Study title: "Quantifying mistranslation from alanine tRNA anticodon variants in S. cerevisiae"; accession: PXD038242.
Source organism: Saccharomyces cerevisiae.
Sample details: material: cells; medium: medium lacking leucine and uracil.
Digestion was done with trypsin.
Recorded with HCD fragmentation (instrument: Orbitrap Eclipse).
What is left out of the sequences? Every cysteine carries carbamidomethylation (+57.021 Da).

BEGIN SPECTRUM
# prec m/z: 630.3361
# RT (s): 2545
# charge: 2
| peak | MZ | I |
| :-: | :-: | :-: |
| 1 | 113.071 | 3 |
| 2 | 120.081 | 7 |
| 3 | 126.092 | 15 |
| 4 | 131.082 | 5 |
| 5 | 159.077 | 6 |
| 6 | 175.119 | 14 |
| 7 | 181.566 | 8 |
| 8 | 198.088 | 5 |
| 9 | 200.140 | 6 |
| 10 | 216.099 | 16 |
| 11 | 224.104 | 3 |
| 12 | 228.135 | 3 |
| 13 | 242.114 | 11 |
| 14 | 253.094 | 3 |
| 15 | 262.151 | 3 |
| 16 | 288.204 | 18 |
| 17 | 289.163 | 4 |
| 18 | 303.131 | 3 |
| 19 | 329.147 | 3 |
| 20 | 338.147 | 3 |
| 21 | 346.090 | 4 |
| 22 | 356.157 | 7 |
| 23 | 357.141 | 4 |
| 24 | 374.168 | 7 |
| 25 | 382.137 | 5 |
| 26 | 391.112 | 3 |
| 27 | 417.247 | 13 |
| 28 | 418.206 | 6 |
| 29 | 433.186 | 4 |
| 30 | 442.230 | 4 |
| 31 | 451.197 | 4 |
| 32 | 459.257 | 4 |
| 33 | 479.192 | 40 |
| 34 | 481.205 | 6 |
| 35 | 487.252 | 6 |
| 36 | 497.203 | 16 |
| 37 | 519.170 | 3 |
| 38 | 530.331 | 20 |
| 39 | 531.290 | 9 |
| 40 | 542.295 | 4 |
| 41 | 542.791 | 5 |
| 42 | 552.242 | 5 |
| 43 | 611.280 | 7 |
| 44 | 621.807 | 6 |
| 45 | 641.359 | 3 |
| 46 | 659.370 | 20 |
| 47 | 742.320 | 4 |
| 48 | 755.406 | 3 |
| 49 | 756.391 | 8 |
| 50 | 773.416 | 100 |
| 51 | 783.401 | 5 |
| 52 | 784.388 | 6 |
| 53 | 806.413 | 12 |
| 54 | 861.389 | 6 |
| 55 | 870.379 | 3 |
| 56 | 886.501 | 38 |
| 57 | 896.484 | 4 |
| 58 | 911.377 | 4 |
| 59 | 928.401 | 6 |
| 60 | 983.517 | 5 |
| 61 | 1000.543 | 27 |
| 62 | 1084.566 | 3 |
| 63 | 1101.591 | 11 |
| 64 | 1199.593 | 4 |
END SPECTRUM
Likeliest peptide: ASTNINELEIR
ID confidence: 0.99
Chemical formula: C52H90N16O20
Theoretical neutral mass: 1258.6517 Da
Precursor error: +4.7 ppm
Matched intensity: 62%
Cleavages seen: 9 of 10
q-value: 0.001
From protein: Carbamoyl phosphate synthase arginine-specific large chain (CPA2, P03965)
Residues: 524-534
Species: Saccharomyces cerevisiae
What each peak is: y6+ = 773.416 | y7+ = 886.501 | y8+ = 1000.543 | y4+ = 530.331 | y5+ = 659.370 | y2+ = 288.204 | int TN = 216.099 | y1+ = 175.119 | y3+ = 417.247 | y9+ = 1101.591 | b3-H2O+ = 242.114 | y6-NH3+ = 756.391 | b4+ = 374.168 | b4-H2O+ = 356.157 | b2+ = 159.077 | int NI-CO = 200.140 | b5+ = 487.252 | int TN-H2O = 198.088 | y8-NH3+ = 983.517 | y9-NH3++ = 542.791 | a2+ = 131.082 | y9-H2O++ = 542.295 | b4-NH3+ = 357.141 | a5+ = 459.257 | y5-H2O+ = 641.359 | int NI = 228.135 | y9-NH3+ = 1084.566 | y6-H2O+ = 755.406 | int STN = 303.131